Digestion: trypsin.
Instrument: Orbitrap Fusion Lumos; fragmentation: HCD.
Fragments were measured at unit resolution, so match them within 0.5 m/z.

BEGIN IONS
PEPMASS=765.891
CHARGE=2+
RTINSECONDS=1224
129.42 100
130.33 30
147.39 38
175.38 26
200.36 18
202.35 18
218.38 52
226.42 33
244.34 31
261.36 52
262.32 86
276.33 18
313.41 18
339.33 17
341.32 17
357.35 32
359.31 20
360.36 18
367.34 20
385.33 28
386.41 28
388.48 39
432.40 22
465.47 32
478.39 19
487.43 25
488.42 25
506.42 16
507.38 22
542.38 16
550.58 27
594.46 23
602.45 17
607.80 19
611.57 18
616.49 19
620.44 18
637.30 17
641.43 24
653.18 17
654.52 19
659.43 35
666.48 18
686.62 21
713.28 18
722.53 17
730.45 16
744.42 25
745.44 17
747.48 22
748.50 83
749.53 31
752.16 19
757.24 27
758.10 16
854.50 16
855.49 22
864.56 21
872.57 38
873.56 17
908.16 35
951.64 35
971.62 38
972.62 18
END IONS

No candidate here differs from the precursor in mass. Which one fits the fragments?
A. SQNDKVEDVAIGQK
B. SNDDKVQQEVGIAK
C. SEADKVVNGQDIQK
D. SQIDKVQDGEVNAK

B - SNDDKVQQEVGIAK. b and y ions matched to peaks: 3 for A, 14 for B, 3 for C and 5 for D.

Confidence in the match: 0.99
Identified fragments: 147.39 -> y(1); 202.35 -> b(2); 218.38 -> y(2); 313.41 -> y(3)-H2O; 388.48 -> y(4); 432.40 -> b(4); 487.43 -> y(5); 542.38 -> b(5)-H2O; 550.58 -> y(10)^2; 616.49 -> y(6); 641.43 -> b(6)-H2O; 659.43 -> b(6); 722.53 -> y(13)^2; 744.42 -> y(7); 757.24 -> prec-H2O^2; 872.57 -> y(8); 873.56 -> y(8) isotope; 971.62 -> y(9); 972.62 -> y(9) isotope